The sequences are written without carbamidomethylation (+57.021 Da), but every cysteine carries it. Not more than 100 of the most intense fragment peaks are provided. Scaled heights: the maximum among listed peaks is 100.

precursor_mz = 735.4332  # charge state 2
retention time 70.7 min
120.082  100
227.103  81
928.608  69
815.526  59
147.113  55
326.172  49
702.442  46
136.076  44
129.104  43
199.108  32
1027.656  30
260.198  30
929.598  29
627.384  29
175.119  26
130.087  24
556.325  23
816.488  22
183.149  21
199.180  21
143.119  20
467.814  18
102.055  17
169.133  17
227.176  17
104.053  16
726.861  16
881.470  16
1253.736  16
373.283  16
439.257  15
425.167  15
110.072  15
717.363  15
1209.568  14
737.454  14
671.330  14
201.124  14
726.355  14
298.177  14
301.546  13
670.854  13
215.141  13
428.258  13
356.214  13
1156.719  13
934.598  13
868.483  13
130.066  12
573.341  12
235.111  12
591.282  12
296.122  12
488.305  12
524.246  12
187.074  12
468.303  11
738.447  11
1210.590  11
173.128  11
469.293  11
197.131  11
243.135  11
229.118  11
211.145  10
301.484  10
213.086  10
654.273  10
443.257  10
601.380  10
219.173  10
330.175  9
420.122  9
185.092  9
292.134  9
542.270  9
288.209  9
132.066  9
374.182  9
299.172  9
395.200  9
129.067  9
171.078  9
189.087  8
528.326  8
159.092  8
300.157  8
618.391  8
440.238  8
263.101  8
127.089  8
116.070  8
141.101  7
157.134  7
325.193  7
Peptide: ESPEVLLTLDILK, 99%
Molecular formula: C67H116N14O22
Theoretical neutral mass: 1468.8389 Da
Share of listed intensity explained: 33%
Bonds covered: 11 of 12
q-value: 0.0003
Protein match: Cytoplasmic dynein 1 heavy chain 1 (DYNC1H1, Q14204)
Residues: 293-305
Precursor neutral mass: 1468.852 Da
Fragment assignments: 102.055 is a1, 129.104 is y1-H2O, 130.087 is y1-NH3, 147.113 is y1, 189.087 is a2, 260.198 is y2, 296.122 is b3-H2O, 326.172 is internal-PEV, 373.283 is y3, 425.167 is b4-H2O, 439.257 is internal-PEVL, 488.305 is y4, 601.380 is y5, 618.391 is y11-H2O^2, 627.384 is y11^2, 702.442 is y6, 815.526 is y7, 928.608 is y8, 1027.656 is y9, 1156.719 is y10

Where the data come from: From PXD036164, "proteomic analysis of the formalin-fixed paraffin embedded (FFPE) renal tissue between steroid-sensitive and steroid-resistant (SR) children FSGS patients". The sample was obtained from Homo sapiens. Sample details: material: kidney biopsy, formalin-fixed paraffin-embedded; clinical group: focal segmental glomerulosclerosis (children). The proteins had been digested by trypsin. Instrument: Q Exactive HF (fragmentation by HCD).